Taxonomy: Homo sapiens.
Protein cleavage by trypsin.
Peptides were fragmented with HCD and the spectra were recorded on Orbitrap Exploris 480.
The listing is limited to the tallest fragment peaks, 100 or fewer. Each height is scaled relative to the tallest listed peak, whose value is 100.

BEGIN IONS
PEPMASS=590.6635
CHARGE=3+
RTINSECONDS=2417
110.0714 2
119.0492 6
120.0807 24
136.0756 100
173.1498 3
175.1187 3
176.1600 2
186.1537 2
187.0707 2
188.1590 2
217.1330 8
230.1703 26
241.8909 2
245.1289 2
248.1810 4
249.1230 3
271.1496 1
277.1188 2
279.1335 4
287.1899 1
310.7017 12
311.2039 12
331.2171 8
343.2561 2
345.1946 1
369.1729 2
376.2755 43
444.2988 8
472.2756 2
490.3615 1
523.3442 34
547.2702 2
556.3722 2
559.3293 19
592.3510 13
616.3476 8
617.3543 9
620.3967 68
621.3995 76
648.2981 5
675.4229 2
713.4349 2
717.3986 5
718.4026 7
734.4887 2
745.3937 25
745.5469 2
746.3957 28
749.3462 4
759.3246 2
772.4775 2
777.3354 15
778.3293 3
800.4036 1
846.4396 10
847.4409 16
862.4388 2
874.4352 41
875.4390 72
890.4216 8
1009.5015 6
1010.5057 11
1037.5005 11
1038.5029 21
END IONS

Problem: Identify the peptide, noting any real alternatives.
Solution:
  [TMT6plex]-TIDGEEYIPFK[TMT6plex] 99%

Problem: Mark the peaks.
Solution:
  120.0807 Imm-F
  136.0756 Imm-Y
  187.0707 GE internal
  217.1330 PF-CO internal
  230.1703 tag ion
  245.1289 PF internal
  310.7017 y(3)++
  331.2171 b(1)
  376.2755 y(1)
  444.2988 b(2)
  523.3442 y(2)
  559.3293 b(3)
  616.3476 b(4)
  620.3967 y(3)
  717.3986 a(5)
  745.3937 b(5)
  846.4396 a(6)
  874.4352 b(6)
  1009.5015 a(7)
  1037.5005 b(7)